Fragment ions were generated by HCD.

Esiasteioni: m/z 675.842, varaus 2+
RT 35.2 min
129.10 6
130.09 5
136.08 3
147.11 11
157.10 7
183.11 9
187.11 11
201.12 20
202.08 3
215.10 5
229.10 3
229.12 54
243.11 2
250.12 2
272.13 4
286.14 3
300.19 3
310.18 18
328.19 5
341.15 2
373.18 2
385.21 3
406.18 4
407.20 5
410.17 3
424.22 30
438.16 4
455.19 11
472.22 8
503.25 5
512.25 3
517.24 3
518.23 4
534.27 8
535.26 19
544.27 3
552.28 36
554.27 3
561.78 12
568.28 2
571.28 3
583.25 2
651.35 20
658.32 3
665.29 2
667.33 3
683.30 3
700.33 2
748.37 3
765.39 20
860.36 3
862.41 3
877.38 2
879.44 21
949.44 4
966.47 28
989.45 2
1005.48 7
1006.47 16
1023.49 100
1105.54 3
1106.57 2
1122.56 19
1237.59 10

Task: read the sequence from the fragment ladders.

For the precursor at m/z 675.842 in charge state 2+, the neutral mass is 1349.669 Da.

y ions, from the C-terminus, starting at water plus a proton (19.018):
y1 147.11: +128.09 = K
y2 310.18: +163.07 = Y
y3 424.22: +114.04 = N
y4 552.28: +128.06 = Q
y5 651.35: +99.07 = V
y6 765.39: +114.04 = N
y7 879.44: +114.05 = N
y8 966.47: +87.03 = S
y9 1023.49: +57.02 = G
y10 1122.56: +99.07 = V
y11 1237.59: +115.03 = D
Beyond the last y ion, up to the whole peptide (MH+): 113.09 = L/I

b series, N-terminal residue first, counted from a proton (1.007):
b2 229.12: +228.11 = a gap (could be D + L/I, or E + V, or M + P, in either order)
b? 385.21: +156.09 = a gap (could be R, or G + V, in either order)
b? 700.33: +315.12 = a gap (could be E + W, in either order)

So the match is LDVGSNNVQNYK, and its mass works out to 1349.658 Da. These steps cannot tell L from I.

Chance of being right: 99%
Peak labels: 147.11 y1; 310.18 y2; 424.22 y3; 552.28 y4; 651.35 y5; 765.39 y6; 879.44 y7; 966.47 y8; 1023.49 y9; 512.25 y9^2; 1122.56 y10; 561.78 y10^2; 1237.59 y11; 229.12 b2; 385.21 b4; 700.33 b7; 129.10 y1-H2O; 130.09 y1-NH3; 407.20 y3-NH3; 534.27 y4-H2O; 535.26 y4-NH3; 748.37 y6-NH3; 862.41 y7-NH3; 949.44 y8-NH3; 1005.48 y9-H2O; 1006.47 y9-NH3; 503.25 y9-H2O^2; 1105.54 y10-NH3; 568.28 b6-H2O; 683.30 b7-NH3; 201.12 a2; 300.19 a3; 667.33 precursor-NH3^2; 157.10 int. VG; 187.11 int. DV-CO; 202.08 int. SN; 215.10 int. DV; 229.10 int. NN; 243.11 int. QN; 272.13 int. DVG; 406.18 int. QNY; 136.08 imm Y